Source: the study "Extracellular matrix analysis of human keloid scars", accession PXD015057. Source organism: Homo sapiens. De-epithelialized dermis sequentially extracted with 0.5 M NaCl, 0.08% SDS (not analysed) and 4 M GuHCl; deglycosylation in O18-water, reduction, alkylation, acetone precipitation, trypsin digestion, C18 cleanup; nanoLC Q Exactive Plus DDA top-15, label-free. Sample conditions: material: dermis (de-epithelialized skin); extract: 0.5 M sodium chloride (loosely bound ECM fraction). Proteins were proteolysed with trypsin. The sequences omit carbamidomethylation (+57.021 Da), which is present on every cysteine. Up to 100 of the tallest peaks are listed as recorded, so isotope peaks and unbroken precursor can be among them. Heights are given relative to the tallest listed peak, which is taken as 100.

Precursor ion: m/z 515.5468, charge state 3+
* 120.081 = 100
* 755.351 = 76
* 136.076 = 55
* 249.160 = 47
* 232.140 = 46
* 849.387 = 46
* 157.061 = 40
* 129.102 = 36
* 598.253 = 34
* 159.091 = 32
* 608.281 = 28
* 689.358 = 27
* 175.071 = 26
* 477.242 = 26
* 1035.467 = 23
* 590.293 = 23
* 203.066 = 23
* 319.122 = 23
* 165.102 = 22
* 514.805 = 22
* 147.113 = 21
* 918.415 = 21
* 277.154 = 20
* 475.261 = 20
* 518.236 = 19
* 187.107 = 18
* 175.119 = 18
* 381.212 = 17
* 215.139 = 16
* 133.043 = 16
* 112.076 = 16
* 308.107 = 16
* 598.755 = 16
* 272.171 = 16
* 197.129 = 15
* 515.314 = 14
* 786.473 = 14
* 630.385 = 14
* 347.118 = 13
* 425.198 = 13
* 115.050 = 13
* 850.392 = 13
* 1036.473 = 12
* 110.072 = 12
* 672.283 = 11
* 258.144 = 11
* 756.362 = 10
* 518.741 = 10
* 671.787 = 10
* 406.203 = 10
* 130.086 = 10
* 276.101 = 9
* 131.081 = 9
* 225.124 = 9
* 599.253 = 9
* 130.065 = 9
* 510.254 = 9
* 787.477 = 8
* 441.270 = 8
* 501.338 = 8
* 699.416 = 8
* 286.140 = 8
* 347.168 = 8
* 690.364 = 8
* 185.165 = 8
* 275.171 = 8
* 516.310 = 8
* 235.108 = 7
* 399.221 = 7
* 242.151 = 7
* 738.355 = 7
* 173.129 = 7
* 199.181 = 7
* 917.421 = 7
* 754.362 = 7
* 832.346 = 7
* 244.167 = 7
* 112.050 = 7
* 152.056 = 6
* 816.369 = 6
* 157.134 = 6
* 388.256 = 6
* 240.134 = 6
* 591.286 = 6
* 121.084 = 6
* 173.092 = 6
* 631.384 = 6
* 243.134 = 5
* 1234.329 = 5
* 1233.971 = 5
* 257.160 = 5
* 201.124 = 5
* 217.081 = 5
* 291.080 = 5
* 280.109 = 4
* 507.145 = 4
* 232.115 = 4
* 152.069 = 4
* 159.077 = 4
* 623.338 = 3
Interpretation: SDFCWCVDKDGR (confidence 0.99)
Modifications: only the fixed ones
Chemical formula: C64H93N19O22S2
Calculated mass: 1543.6184 Da
Backbone bonds with an ion: 10 of 11
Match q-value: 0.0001
Protein's organism: Homo sapiens
Residues whose order the peaks leave open: S1-D2
Fragment annotation:
  175.12 y1
  232.14 y2
  347.17 y3
  475.26 y4
  590.29 y5
  689.36 y6
  849.39 y7
  425.20 y7++
  1035.47 y8
  518.24 y8++
  598.25 y9++
  671.79 y10++
  203.07 b2
  175.07 a2
  507.15 internal CWC
  120.08 imm(F)
  133.04 imm(C(cam))
  159.09 imm(W)
  121.08 imm(F) isotope
  518.74 y8++ isotope
  598.76 y9++ isotope
  599.25 y9++ 2nd isotope
  672.28 y10++ isotope
  690.36 y6 isotope
  850.39 y7 isotope
  1036.47 y8 isotope